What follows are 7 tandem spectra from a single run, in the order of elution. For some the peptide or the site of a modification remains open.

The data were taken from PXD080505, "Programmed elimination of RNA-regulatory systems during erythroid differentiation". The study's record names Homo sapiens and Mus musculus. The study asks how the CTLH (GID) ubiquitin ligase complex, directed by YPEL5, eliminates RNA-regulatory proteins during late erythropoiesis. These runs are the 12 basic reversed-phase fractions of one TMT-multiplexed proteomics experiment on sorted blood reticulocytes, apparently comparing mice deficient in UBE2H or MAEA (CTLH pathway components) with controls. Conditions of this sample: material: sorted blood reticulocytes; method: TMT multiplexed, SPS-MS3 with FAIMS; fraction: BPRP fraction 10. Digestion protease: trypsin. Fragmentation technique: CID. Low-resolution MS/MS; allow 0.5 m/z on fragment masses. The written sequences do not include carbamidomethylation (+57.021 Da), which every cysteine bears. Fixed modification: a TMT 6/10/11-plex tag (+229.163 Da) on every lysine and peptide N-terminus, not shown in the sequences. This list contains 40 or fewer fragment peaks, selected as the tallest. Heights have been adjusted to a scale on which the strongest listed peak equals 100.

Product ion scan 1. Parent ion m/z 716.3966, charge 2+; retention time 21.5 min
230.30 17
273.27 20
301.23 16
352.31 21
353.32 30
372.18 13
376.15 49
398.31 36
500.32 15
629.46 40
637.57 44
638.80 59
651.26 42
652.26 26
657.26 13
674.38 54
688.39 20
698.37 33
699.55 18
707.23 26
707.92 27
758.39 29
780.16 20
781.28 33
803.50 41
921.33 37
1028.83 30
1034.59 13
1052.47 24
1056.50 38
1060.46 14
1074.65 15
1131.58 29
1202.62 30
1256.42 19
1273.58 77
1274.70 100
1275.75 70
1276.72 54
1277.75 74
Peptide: AAQEEYIK with a sodium ion in place of a proton (+21.982 Da) (unlocalised)
Conf.: probable, 90%
Precursor neutral mass: 1430.779 Da
Assignments: {"a1+": 273.27, "b1+": 301.23, "b2+": 372.18, "y1+": 376.15, "b3+": 500.32, "b4+": 629.46, "p-H2O++": 707.23, "b5+": 780.16, "y4+": 803.50, "b7+": 1056.50, "y6+": 1060.46, "y7+": 1131.58}

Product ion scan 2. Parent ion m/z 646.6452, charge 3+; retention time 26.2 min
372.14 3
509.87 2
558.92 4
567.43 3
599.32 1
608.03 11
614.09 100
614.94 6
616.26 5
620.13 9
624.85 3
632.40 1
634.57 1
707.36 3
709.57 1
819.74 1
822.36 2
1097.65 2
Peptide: S(ph)KSCDDGLNTFR
Conf.: possible, 50%
Other candidates: SKS(ph)CDDGLNTFR - possible, 40%
Precursor neutral mass: 1936.914 Da
Assignments (top candidate): {"b3-H3PO4++": 372.14, "b5-H3PO4++": 509.87, "b5++": 558.92, "b6-H3PO4++": 567.43, "b6-NH3++": 608.03, "p-H3PO4+++": 614.09, "b6++": 616.26, "y6+": 707.36, "y7+": 822.36}

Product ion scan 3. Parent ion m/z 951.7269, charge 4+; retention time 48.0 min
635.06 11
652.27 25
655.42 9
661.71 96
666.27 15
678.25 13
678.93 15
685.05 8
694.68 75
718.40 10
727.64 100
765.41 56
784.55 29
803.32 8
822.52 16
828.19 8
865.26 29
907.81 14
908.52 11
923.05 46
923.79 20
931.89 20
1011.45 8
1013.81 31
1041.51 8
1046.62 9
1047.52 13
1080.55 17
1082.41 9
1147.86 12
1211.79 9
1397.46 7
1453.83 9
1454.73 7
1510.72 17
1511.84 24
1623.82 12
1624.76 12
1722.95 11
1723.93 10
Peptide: TERPVNSAALSPNYDHVVLGGGQEAMDVTTTSTR at M+1
Conf.: likely, 75%
Other candidates: TERPVNSAALSPN(deam)YDHVVLGGGQEAMDVTTTSTR - unlikely, 10%
Precursor neutral mass: 3802.878 Da (M+1 peak)
Assignments (top candidate): {"b10++": 635.06, "y6+": 666.27, "b17+++": 694.68, "b18+++ or y14++": 727.64, "y7+": 765.41, "b22+++": 822.52, "b23+++ or b14++": 865.26, "b6-H2O+": 908.52, "b15++": 923.05, "b25+++": 931.89, "y9+": 1011.45, "b27+++ or b7+": 1013.81, "b17++": 1041.51, "b28+++": 1046.62, "b29+++": 1080.55, "y10+": 1082.41, "y11+": 1211.79, "y14+": 1453.83, "y14+ iso1": 1454.73, "y15+": 1510.72, "y16+": 1623.82, "y16+ iso1": 1624.76, "y17+": 1722.95, "y17+ iso1": 1723.93}

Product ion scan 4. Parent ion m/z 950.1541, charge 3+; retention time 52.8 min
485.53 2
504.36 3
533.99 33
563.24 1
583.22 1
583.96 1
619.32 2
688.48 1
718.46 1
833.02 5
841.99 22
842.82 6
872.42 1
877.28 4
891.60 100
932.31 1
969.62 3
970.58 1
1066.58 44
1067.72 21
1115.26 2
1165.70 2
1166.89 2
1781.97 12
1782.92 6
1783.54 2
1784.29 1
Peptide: SHLMSLYSACSSEVPPGPVDQK at M+1
Conf.: probable, 90%
Taxon: Mus musculus
Precursor neutral mass: 2847.440 Da (M+1 peak)
Order taken from the database: S1-E13, P16-P18, Q21-K22
Assignments: {"y7++": 485.53, "y2+": 504.36, "y8++": 533.99, "y3+": 619.32, "y4+": 718.46, "b13-H2O++": 833.02, "b14++": 891.60, "y7+": 969.62, "y7+ iso1": 970.58, "y8+": 1066.58, "y8+ iso1": 1067.72, "b19++": 1115.26, "y9+": 1165.70, "y9+ iso1": 1166.89, "b14+": 1781.97, "b14+ iso1": 1782.92}

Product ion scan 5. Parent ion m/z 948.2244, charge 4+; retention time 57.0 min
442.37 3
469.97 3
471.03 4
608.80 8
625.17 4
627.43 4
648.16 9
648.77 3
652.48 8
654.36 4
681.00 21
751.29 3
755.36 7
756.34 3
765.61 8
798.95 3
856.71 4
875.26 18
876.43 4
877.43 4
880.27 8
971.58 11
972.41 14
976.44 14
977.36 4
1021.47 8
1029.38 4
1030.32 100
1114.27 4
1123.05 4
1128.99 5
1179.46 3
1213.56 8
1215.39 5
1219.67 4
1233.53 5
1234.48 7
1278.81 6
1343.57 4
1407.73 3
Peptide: KSSVDIQSPEGGDNSVPLSSIEQTPNEESSNV at M+1
Conf.: probable, 90%
Taxon: Mus musculus
Precursor neutral mass: 3788.868 Da (M+1 peak)
Order taken from the database: K1-Q7, P9-E10, G11-V16, P17-I21, E22-Q23, P25-V32
Assignments: {"b7++": 608.80, "b8++": 652.48, "b10++": 765.61, "y8+": 875.26, "y8+ iso1": 876.43, "b15-H2O++": 971.58, "y9+": 976.44, "y9+ iso1": 977.36, "b16++": 1030.32, "y11+": 1233.53, "b21++": 1278.81}

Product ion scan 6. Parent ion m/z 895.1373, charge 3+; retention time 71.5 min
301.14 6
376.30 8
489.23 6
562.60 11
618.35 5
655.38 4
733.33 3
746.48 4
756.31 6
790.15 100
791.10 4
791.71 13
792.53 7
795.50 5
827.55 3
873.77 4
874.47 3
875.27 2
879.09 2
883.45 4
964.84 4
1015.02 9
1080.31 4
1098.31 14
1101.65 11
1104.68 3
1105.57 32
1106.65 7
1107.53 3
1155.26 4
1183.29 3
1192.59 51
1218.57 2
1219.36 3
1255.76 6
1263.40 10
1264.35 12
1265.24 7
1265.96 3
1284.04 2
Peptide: APQETYADIGGLDNQIQEIK, carrying a sodium ion in place of a proton (+21.982 Da) at an undetermined site
Conf.: probable, 90%
Taxon: Homo sapiens
Precursor neutral mass: 2682.390 Da
Assignments: {"b1+": 301.14, "y1+": 376.30, "y2+": 489.23, "y3+": 618.35, "b4+": 655.38, "y11++": 733.33, "y4+": 746.48, "b5+": 756.31, "y12++": 790.15, "b13++": 791.71, "y14++": 883.45, "y16++": 1015.02, "b18++": 1098.31, "y7+": 1101.65, "b8+": 1105.57, "b8+ iso1": 1106.65, "y19++": 1192.59, "b9+": 1218.57}

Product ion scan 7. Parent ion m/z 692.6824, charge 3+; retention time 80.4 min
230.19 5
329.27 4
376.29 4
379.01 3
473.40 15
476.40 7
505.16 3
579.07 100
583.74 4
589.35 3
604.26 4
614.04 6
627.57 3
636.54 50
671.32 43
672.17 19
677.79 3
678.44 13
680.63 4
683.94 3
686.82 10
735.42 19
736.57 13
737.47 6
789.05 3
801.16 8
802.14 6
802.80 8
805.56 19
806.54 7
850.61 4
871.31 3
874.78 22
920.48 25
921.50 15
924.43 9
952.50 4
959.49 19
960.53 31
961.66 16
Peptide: VFITDDFHDMMPK plus a sodium ion in place of a proton (+21.982 Da), site not determined
Conf.: probable, 90%
Precursor neutral mass: 2075.025 Da
Assignments: {"b1+": 329.27, "y1+": 376.29, "y2+": 473.40, "b2+": 476.40, "y7++": 579.07, "b3+": 589.35, "y8++": 636.54, "b9++": 671.32, "p-H2O+++": 686.82, "y4+": 735.42, "y11++": 801.16, "b5+": 805.56, "b5+ iso1": 806.54, "y12++": 874.78, "b6+": 920.48, "b6+ iso1": 921.50}